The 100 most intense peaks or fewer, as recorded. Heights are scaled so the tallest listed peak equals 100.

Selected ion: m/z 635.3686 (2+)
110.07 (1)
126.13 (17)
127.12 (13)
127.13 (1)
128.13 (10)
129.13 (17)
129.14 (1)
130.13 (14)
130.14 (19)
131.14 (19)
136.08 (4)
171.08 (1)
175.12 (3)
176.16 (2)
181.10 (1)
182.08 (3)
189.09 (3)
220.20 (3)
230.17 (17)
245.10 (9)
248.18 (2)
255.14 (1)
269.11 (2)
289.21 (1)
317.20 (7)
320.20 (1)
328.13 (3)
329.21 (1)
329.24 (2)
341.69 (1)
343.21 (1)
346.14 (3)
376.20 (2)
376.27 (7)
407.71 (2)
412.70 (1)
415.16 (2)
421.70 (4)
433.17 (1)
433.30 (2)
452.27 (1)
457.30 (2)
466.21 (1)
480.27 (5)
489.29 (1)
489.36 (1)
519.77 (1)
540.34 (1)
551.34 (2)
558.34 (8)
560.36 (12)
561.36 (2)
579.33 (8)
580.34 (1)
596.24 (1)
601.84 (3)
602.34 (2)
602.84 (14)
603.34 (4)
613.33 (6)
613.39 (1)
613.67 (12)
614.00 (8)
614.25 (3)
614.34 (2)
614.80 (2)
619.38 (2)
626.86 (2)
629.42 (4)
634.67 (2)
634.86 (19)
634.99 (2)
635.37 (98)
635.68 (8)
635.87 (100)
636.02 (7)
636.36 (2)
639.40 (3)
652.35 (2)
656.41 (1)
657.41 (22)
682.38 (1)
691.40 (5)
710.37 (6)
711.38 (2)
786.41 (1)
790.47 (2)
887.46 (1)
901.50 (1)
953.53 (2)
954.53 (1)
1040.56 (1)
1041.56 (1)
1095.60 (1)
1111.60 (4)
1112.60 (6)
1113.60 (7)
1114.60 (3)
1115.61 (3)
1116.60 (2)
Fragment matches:
- 376.27: y1 +K(tmt)
- 560.36: y3 +PS
- 691.40: y4 +M
- 790.47: y5 +V
- 953.53: y6 +Y
- 317.20: b1 +(tmt)-S
- 480.27: b2 +Y
- 579.33: b3 +V
- 710.37: b4 +M
- 289.21: a1
- 452.27: a2
- 551.34: a3
- 682.38: a4
- 635.37: p++
- 136.08: Y immonium
- 230.17: tag ion
- 126.13: reporter
- 127.12: reporter
- 127.13: reporter
- 128.13: reporter
- 129.13: reporter
- 129.14: reporter
- 130.13: reporter
- 130.14: reporter
- 131.14: reporter
- 561.36: y3 13C
- 580.34: b3 13C
- 635.87: p++ 13C
- 636.36: p++ 13C2
- 711.38: b4 13C
Proposed peptides: {"(tmt)-SYVMPSK(tmt)": "firm, 98%"}
Monoisotopic mass: 1268.7204 Da; Share of listed intensity explained: 62%; Cleavages seen: 5 of 6; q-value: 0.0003; Observed mass: 1268.723 Da; Residues the ladder does not order: P5-S6
Likely interfering peptide: (tmt)-STAYWGK(tmt)/2 at m/z 635.86, with y2 433.30, b3 489.29, y3 619.38, b4 652.35, y6 954.53

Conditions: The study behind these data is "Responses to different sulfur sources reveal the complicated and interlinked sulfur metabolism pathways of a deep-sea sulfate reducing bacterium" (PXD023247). Sampled organism(s): Oceanidesulfovibrio marinus. The sample: run type: fraction series; strain: CS1; material: cells. The protein sample was treated with trypsin for digestion. Instrument: Q Exactive Plus, HCD.